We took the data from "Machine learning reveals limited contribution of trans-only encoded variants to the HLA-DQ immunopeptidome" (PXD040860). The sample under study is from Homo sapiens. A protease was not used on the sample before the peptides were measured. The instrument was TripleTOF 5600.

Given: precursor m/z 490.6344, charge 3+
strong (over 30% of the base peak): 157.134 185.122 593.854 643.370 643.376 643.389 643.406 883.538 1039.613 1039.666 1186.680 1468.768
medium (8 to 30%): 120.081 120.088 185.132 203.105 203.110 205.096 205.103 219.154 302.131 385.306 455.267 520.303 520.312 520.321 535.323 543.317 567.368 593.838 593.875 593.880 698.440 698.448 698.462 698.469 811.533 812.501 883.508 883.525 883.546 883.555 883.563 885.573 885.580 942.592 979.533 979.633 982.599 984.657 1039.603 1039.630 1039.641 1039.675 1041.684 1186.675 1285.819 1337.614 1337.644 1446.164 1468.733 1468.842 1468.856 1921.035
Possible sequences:
1) AIVFGVALRKLGPE | 99%
Modified residues: none | Monoisotopic mass: 1468.8766 Da | Error: +3.3 ppm | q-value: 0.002 | Protein: Neutral amino acid transporter B(0) (SLC1A5, Q15758) | Location: 238-251 | Species: Homo sapiens
Matched peaks:
120.081 imm F
157.134 a2
185.132 b2
302.131 y3
520.321 y10(2+)
543.317 y5
593.854 y11(2+)
643.389 y12(2+)
812.501 y7
883.538 y8
982.599 y9
1039.630 y10